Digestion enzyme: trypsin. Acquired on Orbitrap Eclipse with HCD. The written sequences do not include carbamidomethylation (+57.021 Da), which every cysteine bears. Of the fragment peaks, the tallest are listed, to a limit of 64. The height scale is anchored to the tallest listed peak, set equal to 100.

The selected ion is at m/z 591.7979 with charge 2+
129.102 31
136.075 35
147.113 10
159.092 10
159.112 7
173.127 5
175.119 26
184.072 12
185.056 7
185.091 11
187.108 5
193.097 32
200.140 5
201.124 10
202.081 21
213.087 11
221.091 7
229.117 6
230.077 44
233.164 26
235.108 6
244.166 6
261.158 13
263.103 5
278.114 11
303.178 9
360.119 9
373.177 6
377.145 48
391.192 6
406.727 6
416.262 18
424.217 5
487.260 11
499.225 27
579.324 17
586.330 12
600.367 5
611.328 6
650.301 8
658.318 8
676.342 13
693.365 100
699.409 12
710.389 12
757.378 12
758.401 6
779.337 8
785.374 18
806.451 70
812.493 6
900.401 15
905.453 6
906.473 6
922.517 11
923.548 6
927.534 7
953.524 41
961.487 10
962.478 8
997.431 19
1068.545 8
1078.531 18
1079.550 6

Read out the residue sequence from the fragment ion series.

The precursor has m/z 591.7979 and charge 2+, which gives a neutral mass of 1181.581 Da.

y series from the C-terminal end, starting value H2O + H+ (19.018):
y1 175.119: +156.101 = R
y2 303.178: +128.059 = Q
y3 416.262: +113.084 = L/I
y4 579.324: +163.062 = Y
y5 693.365: +114.041 = N
y6 806.451: +113.086 = L/I
y7 953.524: +147.073 = F
y8 1068.545: +115.021 = D
Remainder from the last y ion to MH+: 114.04 = N

Start at 1.007 (a proton) and follow the b series from the N-terminus:
b2 230.077: +229.070 = perhaps D + N (order unknown)
b3 377.145: +147.068 = F

The matching peptide is NDFINYLQR; 1181.583 Da is its calculated mass. The masses do not tell L from I, so that choice is not read from the ladders.

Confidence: confident, 99%
Matched peaks: y5 693.365 | y6 806.451 | b3 377.145 | b2 230.077 | y7 953.524 | imm(Y) 136.075 | int FI-CO 233.164 | y1 175.119 | a2 202.081 | y3 416.262 | y4 579.324 | int FI 261.158 | y5-NH3 676.342 | int NY 278.114 | b3-NH3 360.119 | y2 303.178 | y8 1068.545 | int DF-CO 235.108 | int DF 263.103